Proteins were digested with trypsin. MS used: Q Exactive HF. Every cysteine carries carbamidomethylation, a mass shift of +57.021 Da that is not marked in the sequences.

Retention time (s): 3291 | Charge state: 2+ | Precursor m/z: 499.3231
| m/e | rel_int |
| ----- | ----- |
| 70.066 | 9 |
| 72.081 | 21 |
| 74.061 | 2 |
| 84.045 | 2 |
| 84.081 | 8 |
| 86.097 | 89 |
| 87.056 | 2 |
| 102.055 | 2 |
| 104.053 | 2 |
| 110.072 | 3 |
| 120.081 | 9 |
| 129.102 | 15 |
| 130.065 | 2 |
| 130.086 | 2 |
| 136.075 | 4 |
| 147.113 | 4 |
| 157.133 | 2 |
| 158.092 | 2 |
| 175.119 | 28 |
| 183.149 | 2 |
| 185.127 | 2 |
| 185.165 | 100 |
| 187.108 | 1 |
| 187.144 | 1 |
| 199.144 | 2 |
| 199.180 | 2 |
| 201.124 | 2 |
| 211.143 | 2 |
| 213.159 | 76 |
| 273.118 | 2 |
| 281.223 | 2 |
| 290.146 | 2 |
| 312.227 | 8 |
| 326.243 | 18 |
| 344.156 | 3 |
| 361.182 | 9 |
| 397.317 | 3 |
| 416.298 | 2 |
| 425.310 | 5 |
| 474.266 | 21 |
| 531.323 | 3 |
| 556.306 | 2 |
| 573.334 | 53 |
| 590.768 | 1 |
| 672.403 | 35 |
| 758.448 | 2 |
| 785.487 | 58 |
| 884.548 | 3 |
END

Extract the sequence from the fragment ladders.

A neutral mass of 996.632 Da follows from the precursor at m/z 499.3231 with charge 2+.

y series, reading in from the C-terminus, initial value water plus a proton (19.018):
y1 175.119: +156.101 = R
y2 290.146: +115.027 = D
y3 361.182: +71.036 = A
y4 474.266: +113.084 = L/I
y5 573.334: +99.068 = V
y7 785.487: +212.153 = perhaps L/I + V (order unknown)
y8 884.548: +99.061 = V
The whole peptide (MH+) lies 113.09 above the last y ion, matching L/I

The b series goes from the N-terminus, and its starting value is a proton (1.007):
b2 213.159: +212.152 = perhaps L/I + V (order unknown)
b3 312.227: +99.068 = V
b4 425.310: +113.083 = L/I

Assigned peptide LVVIVLADR, theoretical mass 996.633 Da. The steps do not tell L from I, so the letters chosen there are not shown by the ladders.

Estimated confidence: confident
Peak identities:
ion	m/z
a2	185.165
immonium L/I	86.097
b2	213.159
y7	785.487
y5	573.334
y1	175.119
y4	474.266
immonium V	72.081
internal-IVL	326.243
y3	361.182
b3	312.227
b4	425.310
y8	884.548
y3-NH3	344.156
a4	397.317
internal-LA-CO	157.133
y2	290.146
internal-LA	185.127
y5-NH3	556.306
y1-NH3	158.092
y2-NH3	273.118
internal-VV	199.144